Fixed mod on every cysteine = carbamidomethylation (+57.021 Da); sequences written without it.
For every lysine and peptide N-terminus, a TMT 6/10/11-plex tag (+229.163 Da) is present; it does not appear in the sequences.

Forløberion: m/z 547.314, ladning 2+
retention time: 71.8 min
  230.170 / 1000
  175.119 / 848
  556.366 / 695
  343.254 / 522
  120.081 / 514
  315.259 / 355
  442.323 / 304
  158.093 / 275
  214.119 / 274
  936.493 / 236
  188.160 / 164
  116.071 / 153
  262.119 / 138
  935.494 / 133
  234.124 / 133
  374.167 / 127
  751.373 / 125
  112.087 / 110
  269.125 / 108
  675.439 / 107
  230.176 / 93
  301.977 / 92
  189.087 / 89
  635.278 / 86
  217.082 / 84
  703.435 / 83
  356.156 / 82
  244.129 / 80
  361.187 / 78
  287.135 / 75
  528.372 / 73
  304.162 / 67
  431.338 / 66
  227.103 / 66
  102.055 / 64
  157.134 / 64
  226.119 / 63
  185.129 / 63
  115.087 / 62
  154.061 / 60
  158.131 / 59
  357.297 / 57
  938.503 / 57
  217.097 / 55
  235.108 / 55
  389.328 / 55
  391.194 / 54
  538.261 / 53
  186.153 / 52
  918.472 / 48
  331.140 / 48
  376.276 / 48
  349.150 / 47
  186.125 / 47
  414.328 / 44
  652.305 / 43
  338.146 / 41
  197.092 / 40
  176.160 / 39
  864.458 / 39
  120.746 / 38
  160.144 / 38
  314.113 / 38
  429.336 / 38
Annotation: 175.12 = y1 +R, 304.16 = y2 +E, 391.19 = y3 +S, 538.26 = y4 +F, 652.31 = y5 +N, 751.37 = y6 +V, 343.25 = b1 +I, 442.32 = b2 +V, 556.37 = b3 +N, 703.44 = b4 +F, 158.09 = y1-17, 287.14 = y2-17, 374.17 = y3-17, 635.28 = y5-17, 315.26 = a1, 414.33 = a2, 528.37 = a3, 675.44 = a4, 186.13 = internal VN-28, 189.09 = internal SE-28, 214.12 = internal VN, 217.08 = internal SE, 217.10 = internal FS-18, 234.12 = internal NF-28, 235.11 = internal FS, 262.12 = internal NF, 331.14 = internal NFS-18, 349.15 = internal NFS, 361.19 = internal VNF, 102.06 = E immonium, 112.09 = R-17 immonium, 120.08 = F immonium, 230.17 = whole tag
Ranked matches:
- IVNFSER: high, 95%
Share of listed intensity explained: 75%
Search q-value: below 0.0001
Order taken from the database: none

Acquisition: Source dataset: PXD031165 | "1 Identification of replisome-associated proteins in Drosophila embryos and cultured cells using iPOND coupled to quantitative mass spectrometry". The biological material was derived from Drosophila melanogaster. Sample details: material: whole embryos; time: 3-5 h after egg laying (post-MZT); extract: iPOND streptavidin pull-down of EdU-labelled nascent chromatin; multiplexed conditions: EdU pulse and thymidine chase replicates. enzyme=trypsin. Fragmentation technique: HCD.